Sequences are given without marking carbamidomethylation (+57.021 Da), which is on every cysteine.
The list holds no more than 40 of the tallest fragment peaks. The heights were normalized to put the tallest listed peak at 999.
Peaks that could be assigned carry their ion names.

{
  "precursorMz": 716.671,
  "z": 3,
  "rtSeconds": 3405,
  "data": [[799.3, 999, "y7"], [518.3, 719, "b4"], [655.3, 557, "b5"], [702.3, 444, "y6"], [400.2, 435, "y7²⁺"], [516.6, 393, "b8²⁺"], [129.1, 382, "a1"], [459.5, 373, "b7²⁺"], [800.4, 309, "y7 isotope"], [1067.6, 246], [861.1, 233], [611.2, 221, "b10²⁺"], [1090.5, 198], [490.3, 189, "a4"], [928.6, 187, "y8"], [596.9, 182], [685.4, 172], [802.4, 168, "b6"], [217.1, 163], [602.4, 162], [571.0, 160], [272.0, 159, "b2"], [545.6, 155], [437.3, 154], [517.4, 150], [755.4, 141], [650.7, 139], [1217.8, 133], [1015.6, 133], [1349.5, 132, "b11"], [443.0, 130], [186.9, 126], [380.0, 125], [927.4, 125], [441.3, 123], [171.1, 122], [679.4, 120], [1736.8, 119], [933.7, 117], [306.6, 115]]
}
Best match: RDFVHFDDTSEPPTETVR
Assignment confidence: very high
Modifications: none; Chemical formula: C93H138N26O33; Matched intensity: 60%; Backbone bonds with an ion: 9 of 17; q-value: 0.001; Protein match: Alpha-2-macroglobulin (A2M, Q7SIH1); Residues: 717-734; Organism: Bos taurus; Termini: one end was not made by the enzyme; Order taken from the database: R1-D2, F3-V4, T9-S10, P13-R18

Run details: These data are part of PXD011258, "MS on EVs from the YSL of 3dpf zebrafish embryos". The sample was obtained from Danio rerio. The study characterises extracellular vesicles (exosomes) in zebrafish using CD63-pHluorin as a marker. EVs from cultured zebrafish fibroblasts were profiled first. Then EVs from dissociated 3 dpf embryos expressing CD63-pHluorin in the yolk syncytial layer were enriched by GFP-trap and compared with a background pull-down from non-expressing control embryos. Cleaved with trypsin. Data were collected with HCD fragmentation on LTQ Orbitrap. Fragment m/z values are accurate only to about 0.5.